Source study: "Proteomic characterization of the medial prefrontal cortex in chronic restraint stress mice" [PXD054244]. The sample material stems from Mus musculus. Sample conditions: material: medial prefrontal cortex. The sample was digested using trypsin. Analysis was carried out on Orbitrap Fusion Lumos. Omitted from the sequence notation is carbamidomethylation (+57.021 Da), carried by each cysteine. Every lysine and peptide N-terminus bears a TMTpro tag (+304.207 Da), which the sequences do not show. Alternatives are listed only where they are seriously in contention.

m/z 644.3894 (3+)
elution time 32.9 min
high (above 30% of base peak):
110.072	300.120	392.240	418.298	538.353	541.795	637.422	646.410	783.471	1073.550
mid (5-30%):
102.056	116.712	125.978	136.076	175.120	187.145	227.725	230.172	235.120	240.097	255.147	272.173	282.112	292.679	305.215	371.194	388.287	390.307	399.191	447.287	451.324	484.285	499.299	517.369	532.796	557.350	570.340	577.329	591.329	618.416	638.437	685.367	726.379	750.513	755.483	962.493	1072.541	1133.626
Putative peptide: IVEHPSDVIVSK (high, 99%)
Modified residues: only the fixed ones
Formula: C75[13C]14H149N17[15N]4O25
Mass error: +4.1 ppm
Backbone bonds with an ion: 10 of 11
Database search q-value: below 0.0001
From protein: Roundabout homolog 2 (Robo2, Q7TPD3)
Protein positions: 33-44
Taxon: Mus musculus
Precursor neutral mass: 1930.146 Da
Stretches of unproven order: P5-S6
Identified fragments: 451.324 [y1], 538.353 [y2], 637.422 [y3], 750.513 [y4], 418.298 [b1], 517.369 [b2], 646.410 [b3], 783.471 [b4], 392.240 [b4 2+], 484.285 [b6 2+], 541.795 [b7 2+], 591.329 [b8 2+], 532.796 [b7-H2O 2+], 390.307 [a1], 618.416 [a3], 235.120 [internal HP], 300.120 [internal PSD], 399.191 [internal PSDV], 102.056 [Imm-E], 110.072 [Imm-H], 305.215 [intact tag]